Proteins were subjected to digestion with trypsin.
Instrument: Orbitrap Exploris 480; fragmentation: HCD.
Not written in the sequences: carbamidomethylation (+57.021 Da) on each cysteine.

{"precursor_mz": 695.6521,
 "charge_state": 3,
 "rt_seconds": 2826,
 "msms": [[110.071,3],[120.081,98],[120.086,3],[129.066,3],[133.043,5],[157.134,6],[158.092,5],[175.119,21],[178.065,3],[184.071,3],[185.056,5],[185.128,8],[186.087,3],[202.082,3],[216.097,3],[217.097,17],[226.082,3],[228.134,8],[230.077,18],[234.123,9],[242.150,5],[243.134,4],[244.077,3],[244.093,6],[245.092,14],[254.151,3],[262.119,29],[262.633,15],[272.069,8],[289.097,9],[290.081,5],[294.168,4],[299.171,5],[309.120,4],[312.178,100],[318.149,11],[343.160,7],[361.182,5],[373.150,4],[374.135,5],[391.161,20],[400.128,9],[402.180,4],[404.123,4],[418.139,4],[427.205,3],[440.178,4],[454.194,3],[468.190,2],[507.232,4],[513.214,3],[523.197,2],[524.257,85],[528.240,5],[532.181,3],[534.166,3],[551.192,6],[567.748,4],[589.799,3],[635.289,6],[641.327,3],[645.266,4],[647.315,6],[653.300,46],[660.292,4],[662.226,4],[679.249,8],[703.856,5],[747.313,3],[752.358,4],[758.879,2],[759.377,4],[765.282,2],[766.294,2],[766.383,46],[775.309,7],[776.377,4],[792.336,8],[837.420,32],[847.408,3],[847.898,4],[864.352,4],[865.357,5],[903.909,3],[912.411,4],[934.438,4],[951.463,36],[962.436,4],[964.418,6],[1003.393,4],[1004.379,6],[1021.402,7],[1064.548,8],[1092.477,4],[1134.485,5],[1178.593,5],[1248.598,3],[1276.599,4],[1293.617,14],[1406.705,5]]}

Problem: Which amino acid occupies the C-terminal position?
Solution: That is arginine (R).

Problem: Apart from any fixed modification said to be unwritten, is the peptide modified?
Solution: Yes. To report: deamidation on N7.

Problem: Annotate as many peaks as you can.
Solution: 175.119 = y1, 312.178 = y2, 427.205 = y3, 524.257 = y4, 262.633 = y4²⁺, 653.300 = y5, 766.383 = y6, 837.420 = y7, 951.463 = y8, 1064.548 = y9, 1178.593 = y10, 589.799 = y10²⁺, 1293.617 = y11, 647.315 = y11²⁺, 1406.705 = y12, 703.856 = y12²⁺, 847.898 = y14²⁺, 262.119 = b2, 391.161 = b3, 551.192 = b4, 679.249 = b5, 792.336 = b6, 1021.402 = b8, 1134.485 = b9, 158.092 = y1-NH3, 294.168 = y2-H2O, 507.232 = y4-NH3, 635.289 = y5-H2O, 318.149 = y5-H2O²⁺, 934.438 = y8-NH3, 1276.599 = y11-NH3, 758.879 = y13-H2O²⁺, 759.377 = y13-NH3²⁺, 903.909 = y15-NH3²⁺, 245.092 = b2-NH3, 373.150 = b3-H2O, 374.135 = b3-NH3, 534.166 = b4-NH3, 662.226 = b5-NH3, 775.309 = b6-NH3, 1003.393 = b8-H2O, 1004.379 = b8-NH3, 234.123 = a2, 523.197 = a4, 157.134 = int AL-CO, 185.128 = int AL, 186.087 = int NA, 202.082 = int N[Deamidated]N-CO, 216.097 = int NE-CO, 226.082 = int NE-H2O, 228.134 = int NL, 230.077 = int N[Deamidated]N, 242.150 = int QL, 243.134 = int LE, 244.093 = int NE, 272.069 = int EC-H2O, 289.097 = int CQ, 290.081 = int EC, 299.171 = int LNA, 343.160 = int LN[Deamidated]N, 400.128 = int ECQ-H2O, 402.180 = int CQL, 404.123 = int NEC, 418.139 = int ECQ, 532.181 = int NECQ, 110.071 = Imm-H, 120.081 = Imm-F, 133.043 = Imm-C(cam)

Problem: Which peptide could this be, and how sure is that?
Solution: FNECQLN[Deamidated]NLNALEPDHR (confidence 99%)